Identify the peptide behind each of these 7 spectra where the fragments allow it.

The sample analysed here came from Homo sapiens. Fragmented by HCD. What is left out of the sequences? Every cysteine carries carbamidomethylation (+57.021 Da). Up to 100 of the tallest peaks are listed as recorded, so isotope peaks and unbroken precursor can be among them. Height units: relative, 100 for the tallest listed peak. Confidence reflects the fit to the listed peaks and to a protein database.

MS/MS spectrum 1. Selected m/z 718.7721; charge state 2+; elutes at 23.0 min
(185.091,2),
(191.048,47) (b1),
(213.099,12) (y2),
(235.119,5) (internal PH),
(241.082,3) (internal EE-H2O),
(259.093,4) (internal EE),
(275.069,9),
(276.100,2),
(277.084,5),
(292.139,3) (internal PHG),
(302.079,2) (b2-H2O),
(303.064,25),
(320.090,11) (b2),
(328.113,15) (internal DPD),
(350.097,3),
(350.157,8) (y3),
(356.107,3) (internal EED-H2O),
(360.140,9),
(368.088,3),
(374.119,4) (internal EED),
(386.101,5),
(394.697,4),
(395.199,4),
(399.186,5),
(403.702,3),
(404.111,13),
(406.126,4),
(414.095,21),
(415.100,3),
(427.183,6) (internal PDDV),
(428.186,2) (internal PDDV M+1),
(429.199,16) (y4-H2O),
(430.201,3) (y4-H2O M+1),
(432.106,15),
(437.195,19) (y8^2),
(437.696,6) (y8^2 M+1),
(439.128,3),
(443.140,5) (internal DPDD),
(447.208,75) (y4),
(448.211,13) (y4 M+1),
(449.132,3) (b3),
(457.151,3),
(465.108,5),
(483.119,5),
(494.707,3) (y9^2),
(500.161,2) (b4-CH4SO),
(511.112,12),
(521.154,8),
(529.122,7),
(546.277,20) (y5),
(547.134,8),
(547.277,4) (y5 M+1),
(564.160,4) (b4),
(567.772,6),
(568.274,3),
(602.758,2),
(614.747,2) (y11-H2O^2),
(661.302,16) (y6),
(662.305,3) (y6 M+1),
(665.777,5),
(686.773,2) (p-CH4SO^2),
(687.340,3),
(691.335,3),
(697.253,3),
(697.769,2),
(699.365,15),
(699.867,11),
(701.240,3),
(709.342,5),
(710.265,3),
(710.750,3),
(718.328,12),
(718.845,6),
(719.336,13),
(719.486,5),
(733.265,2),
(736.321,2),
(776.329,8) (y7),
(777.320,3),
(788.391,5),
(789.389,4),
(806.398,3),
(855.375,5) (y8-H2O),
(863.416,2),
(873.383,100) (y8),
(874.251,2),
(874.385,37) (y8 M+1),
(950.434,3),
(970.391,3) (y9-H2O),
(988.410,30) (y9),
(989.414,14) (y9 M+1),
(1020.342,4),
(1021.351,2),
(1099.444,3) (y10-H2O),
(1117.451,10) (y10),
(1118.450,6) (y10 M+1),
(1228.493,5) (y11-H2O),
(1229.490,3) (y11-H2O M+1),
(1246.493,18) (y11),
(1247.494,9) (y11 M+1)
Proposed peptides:
* [Carbamyl]-M[Oxidation]EEDPDDVPHGH (99%)

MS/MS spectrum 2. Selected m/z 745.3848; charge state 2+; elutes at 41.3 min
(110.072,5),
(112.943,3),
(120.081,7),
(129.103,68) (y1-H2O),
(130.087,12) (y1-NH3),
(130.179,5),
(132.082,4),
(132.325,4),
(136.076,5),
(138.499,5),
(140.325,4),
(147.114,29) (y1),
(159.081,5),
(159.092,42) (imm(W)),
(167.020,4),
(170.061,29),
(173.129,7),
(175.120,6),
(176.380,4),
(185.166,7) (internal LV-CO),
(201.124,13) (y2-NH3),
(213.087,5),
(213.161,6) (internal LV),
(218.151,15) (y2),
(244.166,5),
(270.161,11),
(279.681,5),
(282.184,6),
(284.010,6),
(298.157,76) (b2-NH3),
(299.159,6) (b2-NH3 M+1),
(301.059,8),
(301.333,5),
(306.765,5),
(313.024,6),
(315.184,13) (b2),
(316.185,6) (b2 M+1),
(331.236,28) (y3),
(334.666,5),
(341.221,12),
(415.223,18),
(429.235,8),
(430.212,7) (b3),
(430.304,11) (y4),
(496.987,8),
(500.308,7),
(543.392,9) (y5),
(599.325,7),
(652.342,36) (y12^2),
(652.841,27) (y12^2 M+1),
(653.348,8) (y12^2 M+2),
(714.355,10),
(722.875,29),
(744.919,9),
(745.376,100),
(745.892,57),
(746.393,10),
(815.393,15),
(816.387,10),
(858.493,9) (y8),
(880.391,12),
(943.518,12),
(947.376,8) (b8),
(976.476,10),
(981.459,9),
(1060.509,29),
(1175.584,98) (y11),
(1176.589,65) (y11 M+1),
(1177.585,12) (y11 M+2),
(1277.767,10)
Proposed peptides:
* WKDSDEADLVLAK (90%)

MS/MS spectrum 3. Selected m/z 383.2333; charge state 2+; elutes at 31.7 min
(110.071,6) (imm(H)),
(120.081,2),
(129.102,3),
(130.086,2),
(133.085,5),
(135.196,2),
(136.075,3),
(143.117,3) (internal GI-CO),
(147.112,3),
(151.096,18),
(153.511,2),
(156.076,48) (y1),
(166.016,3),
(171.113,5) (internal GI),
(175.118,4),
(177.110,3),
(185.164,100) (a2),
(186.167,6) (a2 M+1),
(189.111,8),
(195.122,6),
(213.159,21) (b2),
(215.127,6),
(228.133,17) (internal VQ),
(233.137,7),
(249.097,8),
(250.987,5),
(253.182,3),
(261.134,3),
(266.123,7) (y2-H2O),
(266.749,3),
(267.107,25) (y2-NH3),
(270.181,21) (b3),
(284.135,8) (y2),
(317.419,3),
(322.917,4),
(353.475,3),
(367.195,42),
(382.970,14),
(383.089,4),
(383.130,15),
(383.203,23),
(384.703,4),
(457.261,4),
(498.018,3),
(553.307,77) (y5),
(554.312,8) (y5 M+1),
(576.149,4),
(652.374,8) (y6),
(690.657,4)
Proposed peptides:
* LVGIVQH (95%)

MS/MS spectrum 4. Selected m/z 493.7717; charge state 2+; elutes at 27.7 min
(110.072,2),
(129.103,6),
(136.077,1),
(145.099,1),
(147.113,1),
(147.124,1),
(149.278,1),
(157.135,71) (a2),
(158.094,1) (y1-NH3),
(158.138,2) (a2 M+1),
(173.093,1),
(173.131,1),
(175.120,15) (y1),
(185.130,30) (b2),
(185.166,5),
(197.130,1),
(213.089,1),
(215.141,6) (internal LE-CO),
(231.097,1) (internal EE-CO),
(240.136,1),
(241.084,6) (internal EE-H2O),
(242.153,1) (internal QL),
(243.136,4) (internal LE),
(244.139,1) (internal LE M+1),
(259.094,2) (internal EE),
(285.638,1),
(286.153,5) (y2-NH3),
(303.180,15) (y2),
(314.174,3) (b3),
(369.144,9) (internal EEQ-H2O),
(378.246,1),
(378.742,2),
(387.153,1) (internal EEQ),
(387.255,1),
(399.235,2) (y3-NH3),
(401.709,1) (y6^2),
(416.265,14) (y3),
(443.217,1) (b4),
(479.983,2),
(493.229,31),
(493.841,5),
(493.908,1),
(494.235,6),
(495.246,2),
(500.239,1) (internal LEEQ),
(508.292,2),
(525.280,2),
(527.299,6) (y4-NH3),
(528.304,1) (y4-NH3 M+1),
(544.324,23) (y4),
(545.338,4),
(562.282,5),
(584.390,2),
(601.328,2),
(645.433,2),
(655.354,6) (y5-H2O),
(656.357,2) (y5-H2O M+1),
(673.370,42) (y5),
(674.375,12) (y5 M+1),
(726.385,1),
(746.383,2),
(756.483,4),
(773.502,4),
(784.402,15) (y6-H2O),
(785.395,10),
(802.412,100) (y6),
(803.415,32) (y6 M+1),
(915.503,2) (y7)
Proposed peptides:
* ALEEQLQR (99%)

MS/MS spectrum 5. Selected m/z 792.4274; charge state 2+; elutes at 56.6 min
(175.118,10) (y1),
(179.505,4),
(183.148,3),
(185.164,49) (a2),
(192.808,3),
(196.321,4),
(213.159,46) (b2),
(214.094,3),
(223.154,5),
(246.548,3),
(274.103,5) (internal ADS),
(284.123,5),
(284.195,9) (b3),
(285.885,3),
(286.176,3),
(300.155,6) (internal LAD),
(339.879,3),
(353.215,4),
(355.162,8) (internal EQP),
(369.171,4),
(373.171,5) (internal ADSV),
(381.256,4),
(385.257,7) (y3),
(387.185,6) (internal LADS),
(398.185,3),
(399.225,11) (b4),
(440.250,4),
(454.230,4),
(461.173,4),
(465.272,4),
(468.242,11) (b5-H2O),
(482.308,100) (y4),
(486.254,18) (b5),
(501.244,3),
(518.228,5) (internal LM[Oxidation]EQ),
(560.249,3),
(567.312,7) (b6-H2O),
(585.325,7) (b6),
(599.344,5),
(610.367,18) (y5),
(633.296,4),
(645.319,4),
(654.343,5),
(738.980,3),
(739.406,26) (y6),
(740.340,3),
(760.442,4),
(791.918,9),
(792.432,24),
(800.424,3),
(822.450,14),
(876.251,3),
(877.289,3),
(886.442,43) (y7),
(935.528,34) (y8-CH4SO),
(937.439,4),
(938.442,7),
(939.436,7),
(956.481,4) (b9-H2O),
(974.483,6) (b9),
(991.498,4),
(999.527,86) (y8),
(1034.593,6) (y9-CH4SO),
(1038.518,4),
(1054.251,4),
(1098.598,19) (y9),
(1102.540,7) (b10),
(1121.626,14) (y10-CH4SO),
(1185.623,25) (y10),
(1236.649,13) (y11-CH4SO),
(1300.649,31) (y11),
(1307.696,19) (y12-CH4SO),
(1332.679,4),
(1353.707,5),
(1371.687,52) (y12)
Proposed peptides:
* VLADSVLM[Oxidation]EQPPLR (99%)

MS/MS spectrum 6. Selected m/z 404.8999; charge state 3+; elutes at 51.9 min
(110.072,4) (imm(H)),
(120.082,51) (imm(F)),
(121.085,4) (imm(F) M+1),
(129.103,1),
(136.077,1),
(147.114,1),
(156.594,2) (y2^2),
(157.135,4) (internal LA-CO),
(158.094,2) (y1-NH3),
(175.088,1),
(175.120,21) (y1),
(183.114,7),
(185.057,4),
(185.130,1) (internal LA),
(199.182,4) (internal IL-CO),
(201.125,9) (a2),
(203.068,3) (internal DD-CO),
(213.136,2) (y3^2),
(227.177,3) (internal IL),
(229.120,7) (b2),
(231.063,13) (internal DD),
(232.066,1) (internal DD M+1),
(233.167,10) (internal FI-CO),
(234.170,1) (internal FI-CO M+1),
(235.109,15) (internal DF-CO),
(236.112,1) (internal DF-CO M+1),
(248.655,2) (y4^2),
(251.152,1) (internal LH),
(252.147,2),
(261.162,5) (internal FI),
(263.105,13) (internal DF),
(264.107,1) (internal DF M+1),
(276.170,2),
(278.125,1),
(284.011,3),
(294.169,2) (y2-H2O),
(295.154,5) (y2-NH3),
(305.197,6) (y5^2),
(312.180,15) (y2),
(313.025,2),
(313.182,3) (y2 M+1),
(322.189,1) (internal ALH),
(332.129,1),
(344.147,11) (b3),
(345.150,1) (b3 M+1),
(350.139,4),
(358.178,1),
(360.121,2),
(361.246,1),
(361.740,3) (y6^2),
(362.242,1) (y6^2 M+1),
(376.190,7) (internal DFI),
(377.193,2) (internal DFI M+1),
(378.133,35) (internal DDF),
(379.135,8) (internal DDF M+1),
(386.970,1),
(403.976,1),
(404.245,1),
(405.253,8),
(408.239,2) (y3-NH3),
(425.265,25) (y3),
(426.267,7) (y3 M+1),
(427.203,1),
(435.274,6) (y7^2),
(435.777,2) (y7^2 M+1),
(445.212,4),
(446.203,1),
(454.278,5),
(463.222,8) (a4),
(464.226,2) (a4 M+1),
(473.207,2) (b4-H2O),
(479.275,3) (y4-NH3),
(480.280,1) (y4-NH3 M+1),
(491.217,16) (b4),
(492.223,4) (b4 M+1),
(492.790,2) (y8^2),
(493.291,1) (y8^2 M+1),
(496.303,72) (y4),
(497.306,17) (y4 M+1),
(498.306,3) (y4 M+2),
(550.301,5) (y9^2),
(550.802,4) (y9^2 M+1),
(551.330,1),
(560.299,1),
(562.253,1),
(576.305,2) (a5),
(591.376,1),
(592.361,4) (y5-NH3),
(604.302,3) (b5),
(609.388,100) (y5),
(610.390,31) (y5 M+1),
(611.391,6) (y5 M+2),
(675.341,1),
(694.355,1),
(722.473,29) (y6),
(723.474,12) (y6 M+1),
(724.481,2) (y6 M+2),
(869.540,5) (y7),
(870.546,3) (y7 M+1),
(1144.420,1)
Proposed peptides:
* IDDFILALHR (99%)

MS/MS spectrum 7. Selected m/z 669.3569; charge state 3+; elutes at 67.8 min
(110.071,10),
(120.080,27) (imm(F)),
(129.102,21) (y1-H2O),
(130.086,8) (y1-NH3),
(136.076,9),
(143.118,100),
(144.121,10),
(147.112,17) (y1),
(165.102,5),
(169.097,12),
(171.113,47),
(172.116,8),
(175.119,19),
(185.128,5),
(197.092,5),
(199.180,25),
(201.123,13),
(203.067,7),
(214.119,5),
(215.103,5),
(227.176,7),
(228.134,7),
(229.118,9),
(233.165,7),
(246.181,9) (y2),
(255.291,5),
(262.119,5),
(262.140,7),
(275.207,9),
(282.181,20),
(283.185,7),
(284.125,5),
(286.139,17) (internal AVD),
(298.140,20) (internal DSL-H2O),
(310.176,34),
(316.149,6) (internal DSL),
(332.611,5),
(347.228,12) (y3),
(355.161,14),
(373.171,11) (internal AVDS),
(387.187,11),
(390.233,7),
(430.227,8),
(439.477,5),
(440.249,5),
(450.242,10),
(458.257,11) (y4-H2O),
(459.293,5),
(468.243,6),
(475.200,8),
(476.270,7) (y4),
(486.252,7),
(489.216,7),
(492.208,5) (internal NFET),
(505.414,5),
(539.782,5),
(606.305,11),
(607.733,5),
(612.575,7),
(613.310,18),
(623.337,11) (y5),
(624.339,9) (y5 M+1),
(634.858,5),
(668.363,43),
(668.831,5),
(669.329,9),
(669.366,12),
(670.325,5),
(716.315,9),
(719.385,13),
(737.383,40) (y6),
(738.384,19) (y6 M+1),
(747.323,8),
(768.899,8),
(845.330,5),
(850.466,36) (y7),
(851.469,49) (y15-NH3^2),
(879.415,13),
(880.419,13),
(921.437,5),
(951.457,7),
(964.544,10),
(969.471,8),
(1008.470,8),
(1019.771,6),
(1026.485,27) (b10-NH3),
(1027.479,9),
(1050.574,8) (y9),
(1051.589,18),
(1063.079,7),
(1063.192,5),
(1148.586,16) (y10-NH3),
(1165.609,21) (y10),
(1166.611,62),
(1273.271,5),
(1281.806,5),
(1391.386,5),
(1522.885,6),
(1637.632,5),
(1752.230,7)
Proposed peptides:
* N[Deamidated]ATRARAVDSLLNFETVK (75%)
* NATRARAVDSLLNFETVK picked at isotope +1 (10%)
The extra dalton could be deamidation or an isotope peak.